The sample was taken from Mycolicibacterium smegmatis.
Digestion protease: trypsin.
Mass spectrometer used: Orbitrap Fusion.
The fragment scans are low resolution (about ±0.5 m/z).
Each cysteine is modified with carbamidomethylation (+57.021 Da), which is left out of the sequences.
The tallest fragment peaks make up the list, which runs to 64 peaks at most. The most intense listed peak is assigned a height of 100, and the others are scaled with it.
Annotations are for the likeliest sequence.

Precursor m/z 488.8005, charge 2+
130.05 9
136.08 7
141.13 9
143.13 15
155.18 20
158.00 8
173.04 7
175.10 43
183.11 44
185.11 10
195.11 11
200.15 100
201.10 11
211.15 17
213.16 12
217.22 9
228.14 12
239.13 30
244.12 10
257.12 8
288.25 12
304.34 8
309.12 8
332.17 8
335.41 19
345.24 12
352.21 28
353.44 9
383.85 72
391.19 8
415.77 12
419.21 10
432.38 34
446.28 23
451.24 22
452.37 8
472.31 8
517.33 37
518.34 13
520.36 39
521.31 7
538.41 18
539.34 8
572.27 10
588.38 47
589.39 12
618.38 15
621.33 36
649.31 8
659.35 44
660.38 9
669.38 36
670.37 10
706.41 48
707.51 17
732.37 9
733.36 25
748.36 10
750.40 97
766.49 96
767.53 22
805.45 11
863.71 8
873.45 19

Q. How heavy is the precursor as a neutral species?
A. (m/z − 1.00728) × 2 = 975.586 Da.

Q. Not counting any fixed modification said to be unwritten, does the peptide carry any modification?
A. No, none to report.

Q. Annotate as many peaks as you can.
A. {"175.10": "y1", "288.25": "y2", "669.38": "y6", "335.41": "y6^2", "766.49": "y7", "383.85": "y7^2", "863.71": "y8", "432.38": "y8^2", "211.15": "b2", "158.00": "y1-NH3", "183.11": "a2", "572.27": "y5 or b6-H2O", "670.37": "y6+i", "767.53": "y7+i"}

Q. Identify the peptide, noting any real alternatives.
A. LPPPNAVLR [0.99]

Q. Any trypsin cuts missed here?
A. It has none.

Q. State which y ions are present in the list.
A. y1, y2, y6, y7 and y8.

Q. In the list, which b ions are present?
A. b2.